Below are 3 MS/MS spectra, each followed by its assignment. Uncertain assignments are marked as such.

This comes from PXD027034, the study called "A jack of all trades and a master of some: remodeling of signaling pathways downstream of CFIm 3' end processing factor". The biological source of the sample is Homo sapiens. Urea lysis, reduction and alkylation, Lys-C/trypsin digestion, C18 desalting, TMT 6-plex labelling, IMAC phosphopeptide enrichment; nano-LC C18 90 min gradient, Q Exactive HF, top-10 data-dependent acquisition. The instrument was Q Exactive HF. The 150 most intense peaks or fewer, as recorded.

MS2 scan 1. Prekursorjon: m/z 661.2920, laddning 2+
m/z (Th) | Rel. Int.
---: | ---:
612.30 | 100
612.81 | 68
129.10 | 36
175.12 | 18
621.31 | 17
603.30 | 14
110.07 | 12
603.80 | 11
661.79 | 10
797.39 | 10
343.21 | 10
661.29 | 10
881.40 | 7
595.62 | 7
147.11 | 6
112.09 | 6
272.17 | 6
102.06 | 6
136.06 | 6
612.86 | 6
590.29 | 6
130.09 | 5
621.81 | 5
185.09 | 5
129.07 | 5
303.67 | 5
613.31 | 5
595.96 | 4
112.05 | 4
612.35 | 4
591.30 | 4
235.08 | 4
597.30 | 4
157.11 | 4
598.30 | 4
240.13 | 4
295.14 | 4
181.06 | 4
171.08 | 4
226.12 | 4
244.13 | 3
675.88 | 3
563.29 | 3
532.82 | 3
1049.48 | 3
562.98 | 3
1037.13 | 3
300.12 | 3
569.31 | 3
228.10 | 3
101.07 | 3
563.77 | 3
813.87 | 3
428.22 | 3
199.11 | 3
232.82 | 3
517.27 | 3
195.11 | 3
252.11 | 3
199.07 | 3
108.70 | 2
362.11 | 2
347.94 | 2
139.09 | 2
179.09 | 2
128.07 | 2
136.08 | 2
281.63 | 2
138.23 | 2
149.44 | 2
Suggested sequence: not identified

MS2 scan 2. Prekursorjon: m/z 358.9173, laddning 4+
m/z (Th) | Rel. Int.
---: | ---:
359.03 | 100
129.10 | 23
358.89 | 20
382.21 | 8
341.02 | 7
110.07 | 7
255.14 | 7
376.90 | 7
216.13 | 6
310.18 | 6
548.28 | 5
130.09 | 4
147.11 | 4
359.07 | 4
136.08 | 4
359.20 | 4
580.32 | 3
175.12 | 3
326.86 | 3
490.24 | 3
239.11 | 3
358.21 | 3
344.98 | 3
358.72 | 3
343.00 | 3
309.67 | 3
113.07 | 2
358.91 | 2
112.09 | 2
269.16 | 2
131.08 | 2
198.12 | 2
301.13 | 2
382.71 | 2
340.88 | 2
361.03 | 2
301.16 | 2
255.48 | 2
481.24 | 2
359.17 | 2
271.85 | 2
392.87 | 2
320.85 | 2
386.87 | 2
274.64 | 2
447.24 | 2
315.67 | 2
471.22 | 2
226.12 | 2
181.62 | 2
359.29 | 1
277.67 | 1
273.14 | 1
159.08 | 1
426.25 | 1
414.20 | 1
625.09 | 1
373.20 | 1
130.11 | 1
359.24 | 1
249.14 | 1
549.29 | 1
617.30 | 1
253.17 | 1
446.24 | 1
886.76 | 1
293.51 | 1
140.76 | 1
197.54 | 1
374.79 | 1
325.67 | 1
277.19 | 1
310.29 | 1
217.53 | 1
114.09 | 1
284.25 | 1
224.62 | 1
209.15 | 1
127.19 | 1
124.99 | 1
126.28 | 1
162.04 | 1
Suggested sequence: GTS[Phospho]KTDSKTHYK
Chance of being right: 0.40
Competing matches: GTSKT[Phospho]DSKTHYK (0.30); GTSKTDS[Phospho]KTHYK (0.20); GT[Phospho]SKTDSKTHYK (0.10)
Positional isomers that this scan does not fully resolve.
Species: Homo sapiens
Ion assignments (top candidate): 110.07: immonium H, 129.10: y(1)-H2O, 130.09: y(1)-NH3, 130.11: y(1)-H2O M+1, 131.08: a(2), 136.08: immonium Y, 147.11: y(1), 159.08: b(2), 255.14: y(6) 3+, 255.48: y(6) 3+ M+1, 274.64: y(4) 2+, 310.18: y(2), 358.91: parent 4+, 359.17: parent 4+ M+1, 373.20: y(6)-H2O 2+, 382.21: y(6) 2+, 382.71: y(6) 2+ M+1, 447.24: y(3), 481.24: y(8)-H2O 2+, 490.24: y(8) 2+, 548.28: y(4), 549.29: y(4) M+1

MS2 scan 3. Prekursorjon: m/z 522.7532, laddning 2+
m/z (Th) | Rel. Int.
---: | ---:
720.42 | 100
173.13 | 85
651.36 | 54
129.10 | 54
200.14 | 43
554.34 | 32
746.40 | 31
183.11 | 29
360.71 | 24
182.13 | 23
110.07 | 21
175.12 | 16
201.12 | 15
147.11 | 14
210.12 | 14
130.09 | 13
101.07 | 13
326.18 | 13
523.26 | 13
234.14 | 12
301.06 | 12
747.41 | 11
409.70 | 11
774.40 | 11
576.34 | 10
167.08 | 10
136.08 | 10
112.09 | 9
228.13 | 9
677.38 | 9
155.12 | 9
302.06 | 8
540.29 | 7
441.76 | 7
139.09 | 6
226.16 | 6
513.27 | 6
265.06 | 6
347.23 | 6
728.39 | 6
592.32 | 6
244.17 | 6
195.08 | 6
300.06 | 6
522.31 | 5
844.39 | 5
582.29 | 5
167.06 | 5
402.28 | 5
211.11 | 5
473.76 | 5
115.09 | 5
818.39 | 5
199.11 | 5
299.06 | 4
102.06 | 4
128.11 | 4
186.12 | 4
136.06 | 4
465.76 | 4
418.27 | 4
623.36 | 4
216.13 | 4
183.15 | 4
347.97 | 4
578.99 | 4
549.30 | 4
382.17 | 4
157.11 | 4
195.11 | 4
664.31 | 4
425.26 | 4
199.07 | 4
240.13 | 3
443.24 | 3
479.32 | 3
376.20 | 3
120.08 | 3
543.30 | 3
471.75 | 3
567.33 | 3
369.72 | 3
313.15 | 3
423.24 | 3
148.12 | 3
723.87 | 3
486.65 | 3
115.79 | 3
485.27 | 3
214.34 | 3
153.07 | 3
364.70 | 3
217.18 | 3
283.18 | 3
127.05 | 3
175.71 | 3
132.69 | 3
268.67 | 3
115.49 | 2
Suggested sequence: TVS[Phospho]TGTALSK
Chance of being right: 0.98
Precursor mass error: +1.8 ppm
Cleavages seen: 7 of 9
Species: Homo sapiens
Ion assignments: 129.10: y(1)-H2O, 130.09: y(1)-NH3, 147.11: y(1), 148.12: y(1) M+1, 173.13: a(2), 183.11: b(2)-H2O, 201.12: b(2), 216.13: y(2)-H2O, 234.14: y(2), 347.23: y(3), 418.27: y(4), 423.24: y(9)-H3PO4 2+, 473.76: parent-H3PO4 2+, 576.34: y(6), 677.38: y(7), 746.40: y(8)-H3PO4, 747.41: y(8)-H3PO4 M+1, 844.39: y(8)